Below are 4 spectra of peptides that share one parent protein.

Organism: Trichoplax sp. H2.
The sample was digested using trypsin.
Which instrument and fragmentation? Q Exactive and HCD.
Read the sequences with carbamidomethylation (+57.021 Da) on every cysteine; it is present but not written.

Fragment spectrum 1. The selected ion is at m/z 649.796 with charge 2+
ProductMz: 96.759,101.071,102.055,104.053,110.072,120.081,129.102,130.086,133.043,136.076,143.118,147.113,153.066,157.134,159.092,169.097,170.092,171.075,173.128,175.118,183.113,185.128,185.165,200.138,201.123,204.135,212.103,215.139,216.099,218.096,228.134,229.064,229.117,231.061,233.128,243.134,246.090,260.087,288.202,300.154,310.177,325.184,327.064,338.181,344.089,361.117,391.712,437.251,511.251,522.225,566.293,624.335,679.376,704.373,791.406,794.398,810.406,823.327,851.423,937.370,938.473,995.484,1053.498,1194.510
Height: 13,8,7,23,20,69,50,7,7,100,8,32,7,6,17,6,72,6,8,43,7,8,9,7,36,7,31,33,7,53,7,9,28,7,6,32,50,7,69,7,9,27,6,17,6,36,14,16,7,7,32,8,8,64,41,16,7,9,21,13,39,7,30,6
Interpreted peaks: 175.12 is y1 +R; 288.20 is y2 +I; 704.37 is y6; 791.41 is y7 +S; 938.47 is y8 +F; 1053.50 is y9 +D; 246.09 is b2 +NM; 361.12 is b3 +D; 229.06 is b2-17; 344.09 is b3-17; 218.10 is a2; 104.05 is imm. M; 120.08 is imm. F
Putative peptide: NMDFSPGFDIR
Estimated probability: 99%
Close rivals: none
Apparently also in the isolation window: VEAPNLVDDGSGDIEVYR, 3+, precursor 649.98. Ions: 229.12 is b2; 300.15 is b3; 338.18 is y2; 437.25 is y3; 511.25 is b5; 566.29 is y4; 624.34 is b6; 679.38 is y5; 794.40 is y6; 851.42 is y7; 995.48 is y9

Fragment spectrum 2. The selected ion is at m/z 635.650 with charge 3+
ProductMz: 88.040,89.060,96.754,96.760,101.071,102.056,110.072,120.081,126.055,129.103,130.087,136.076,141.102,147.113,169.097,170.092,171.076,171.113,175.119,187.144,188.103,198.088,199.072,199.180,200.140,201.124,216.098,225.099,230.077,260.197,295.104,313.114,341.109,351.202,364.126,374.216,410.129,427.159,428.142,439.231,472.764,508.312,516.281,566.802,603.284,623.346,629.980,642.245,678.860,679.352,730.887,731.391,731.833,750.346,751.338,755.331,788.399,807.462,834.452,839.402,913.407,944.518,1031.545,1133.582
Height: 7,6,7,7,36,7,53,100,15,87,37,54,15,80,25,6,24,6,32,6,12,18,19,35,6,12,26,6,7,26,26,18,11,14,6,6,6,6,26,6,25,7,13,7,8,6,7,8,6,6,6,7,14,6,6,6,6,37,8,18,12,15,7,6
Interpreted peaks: 147.11 is y1 +K; 260.20 is y2 +L; 508.31 is y4 +TF; 807.46 is y7 +GLE; 944.52 is y8 +H; 472.76 is y8(2+); 1031.55 is y9 +S; 516.28 is y9(2+); 566.80 is y10(2+) +T; 623.35 is y11(2+) +L; 730.89 is y13(2+) +SQ; 788.40 is y14(2+) +D; 216.10 is b2 +QS; 129.10 is y1-18; 130.09 is y1-17; 678.86 is y12-17(2+); 198.09 is b2-18; 199.07 is b2-17; 313.11 is b3-17; 427.16 is b4-18; 428.14 is b4-17; 642.25 is b6-18; 755.33 is b7-18; 101.07 is a1; 188.10 is a2; 629.98 is parent-17(3+); 171.11 is internal-GL; 225.10 is internal-SH; 230.08 is internal-ND; 439.23 is internal-LTSH; 88.04 is imm. D; 102.06 is imm. E; 110.07 is imm. H; 120.08 is imm. F; 731.39 is y13(2+) M+1
Putative peptide: QSNDSQLTSHGLETFLK
Estimated probability: 99%
Close rivals: none

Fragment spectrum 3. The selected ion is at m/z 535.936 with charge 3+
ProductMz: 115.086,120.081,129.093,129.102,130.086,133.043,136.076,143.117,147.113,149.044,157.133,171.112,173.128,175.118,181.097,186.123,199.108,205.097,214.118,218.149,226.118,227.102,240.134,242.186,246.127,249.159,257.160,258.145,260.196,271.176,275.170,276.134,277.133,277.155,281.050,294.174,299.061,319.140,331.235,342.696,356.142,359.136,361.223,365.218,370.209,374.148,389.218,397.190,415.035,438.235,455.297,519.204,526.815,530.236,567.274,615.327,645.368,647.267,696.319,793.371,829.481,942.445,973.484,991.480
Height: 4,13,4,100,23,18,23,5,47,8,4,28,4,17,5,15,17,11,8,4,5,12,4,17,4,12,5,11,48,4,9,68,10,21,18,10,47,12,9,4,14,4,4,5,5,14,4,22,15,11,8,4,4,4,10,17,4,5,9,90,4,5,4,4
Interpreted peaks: 147.11 is y1 +K; 275.17 is y2 +Q; 438.24 is y3 +Y; 567.27 is y4 +E; 696.32 is y5 +E; 793.37 is y6 +P; 397.19 is y6(2+); 991.48 is y8 +PT; 242.19 is b2 +IK; 455.30 is b4 +NV; 615.33 is b5 +C; 129.10 is y1-18; 130.09 is y1-17; 257.16 is y2-18; 258.15 is y2-17; 356.14 is internal-PEE; 359.14 is internal-CPT; 374.15 is internal-NVC; 519.20 is internal-PEEY; 647.27 is internal-PEEYQ; 133.04 is imm. C(cam); 136.08 is imm. Y
Putative peptide: IKNVCPTPEEYQK
Estimated probability: 99%
Close rivals: none

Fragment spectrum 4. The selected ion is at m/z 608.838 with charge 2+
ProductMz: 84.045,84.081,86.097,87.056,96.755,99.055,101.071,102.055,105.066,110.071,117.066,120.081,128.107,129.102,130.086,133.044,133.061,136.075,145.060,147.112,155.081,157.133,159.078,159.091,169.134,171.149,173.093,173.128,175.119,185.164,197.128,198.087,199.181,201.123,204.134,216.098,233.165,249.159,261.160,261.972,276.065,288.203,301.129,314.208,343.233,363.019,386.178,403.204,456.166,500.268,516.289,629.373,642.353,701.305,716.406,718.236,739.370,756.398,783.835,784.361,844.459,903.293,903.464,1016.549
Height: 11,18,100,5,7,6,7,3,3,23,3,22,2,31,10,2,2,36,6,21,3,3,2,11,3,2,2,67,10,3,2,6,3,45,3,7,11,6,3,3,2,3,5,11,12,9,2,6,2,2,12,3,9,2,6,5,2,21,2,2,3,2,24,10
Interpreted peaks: 147.11 is y1 +K; 343.23 is y3 +PV; 642.35 is y6 +GNQ; 756.40 is y7 +N; 903.46 is y8 +F; 1016.55 is y9 +I; 201.12 is b2 +SI; 314.21 is b3 +I; 129.10 is y1-18; 130.09 is y1-17; 739.37 is y7-17; 500.27 is y9-17(2+); 173.13 is a2; 169.13 is internal-PV-28; 197.13 is internal-PV; 233.17 is internal-IF-28; 261.16 is internal-IF; 84.05 is imm. Q-17; 84.08 is imm. K-17; 86.10 is imm. L/I; 87.06 is imm. N; 101.07 is imm. Q; 120.08 is imm. F
Putative peptide: SIIFNGNQPVK
Estimated probability: 99%
Close rivals: none

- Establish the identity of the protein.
  Methyltransferase domain-containing protein (TRIADDRAFT_56139, B3RXA4, Trichoplax adhaerens).

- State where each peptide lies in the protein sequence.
  QSNDSQLTSHGLETFLK (22-38), SIIFNGNQPVK (44-54), NMDFSPGFDIR (72-82), IKNVCPTPEEYQK (235-247).

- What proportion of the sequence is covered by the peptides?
  52 out of 378 residues (14%).